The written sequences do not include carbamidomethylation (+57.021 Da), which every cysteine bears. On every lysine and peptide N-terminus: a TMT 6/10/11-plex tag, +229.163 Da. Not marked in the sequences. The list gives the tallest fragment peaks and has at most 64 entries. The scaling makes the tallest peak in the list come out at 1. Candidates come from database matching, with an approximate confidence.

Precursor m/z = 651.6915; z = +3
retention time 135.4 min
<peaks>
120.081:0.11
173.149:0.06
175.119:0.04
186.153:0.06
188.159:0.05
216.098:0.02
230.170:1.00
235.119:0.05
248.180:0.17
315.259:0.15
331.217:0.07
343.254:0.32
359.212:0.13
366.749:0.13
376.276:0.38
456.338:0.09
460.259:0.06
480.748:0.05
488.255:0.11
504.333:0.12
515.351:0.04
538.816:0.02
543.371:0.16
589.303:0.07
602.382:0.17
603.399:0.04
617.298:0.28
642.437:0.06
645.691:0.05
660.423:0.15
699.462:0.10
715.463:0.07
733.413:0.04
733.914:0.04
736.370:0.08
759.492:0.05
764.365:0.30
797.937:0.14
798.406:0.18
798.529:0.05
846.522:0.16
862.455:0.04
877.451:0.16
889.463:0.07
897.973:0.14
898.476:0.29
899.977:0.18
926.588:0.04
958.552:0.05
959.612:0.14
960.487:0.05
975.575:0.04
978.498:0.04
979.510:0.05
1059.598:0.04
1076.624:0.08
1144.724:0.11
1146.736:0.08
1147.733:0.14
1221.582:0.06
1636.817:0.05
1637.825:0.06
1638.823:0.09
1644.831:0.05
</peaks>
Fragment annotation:
* 120.08 = imm F
* 230.17 = tag ion
* 331.22 = a1
* 359.21 = b1
* 366.75 = y4 2+
* 376.28 = y1
* 460.26 = a2
* 488.26 = b2
* 515.35 = y2-NH3
* 538.82 = y7 2+
* 589.30 = a3
* 602.38 = y3-NH3
* 617.30 = b3
* 645.69 = parent-H2O 3+
* 715.46 = y4-NH3
* 733.41 = y10 2+
* 733.91 = y10 2+ 13C
* 736.37 = a4
* 764.37 = b4
* 797.94 = y11 2+
* 877.45 = b5
* 958.55 = y6-NH3
* 960.49 = b6-H2O
* 975.58 = y6
* 978.50 = b6
* 1059.60 = y7-NH3
* 1076.62 = y7
* 1221.58 = b8
Putative IDs: {"EEEFLTNELSRK": 0.99}
Chemical formula: C80[13C]8H143N19[15N]2O28
Mass error: -4.8 ppm
Species: Homo sapiens
Precursor neutral mass: 1952.053 Da
Order not fixed by the main ion series: N7-E8, L9-R11

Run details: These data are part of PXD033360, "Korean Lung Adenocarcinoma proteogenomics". This sample is of Homo sapiens origin. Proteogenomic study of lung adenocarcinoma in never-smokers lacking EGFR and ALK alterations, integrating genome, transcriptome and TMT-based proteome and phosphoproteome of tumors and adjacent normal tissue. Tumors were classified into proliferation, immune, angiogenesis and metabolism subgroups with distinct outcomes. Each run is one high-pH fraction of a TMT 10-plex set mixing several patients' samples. Recorded for this sample: material: lung tissue; clinical group: never-smoker lung adenocarcinoma without EGFR or ALK alteration; extract: tryptic peptides, high-pH reversed-phase fraction, global proteome; fraction: 2. The proteins underwent trypsin digestion. Instrument used: Q Exactive. Fragmentation used: HCD.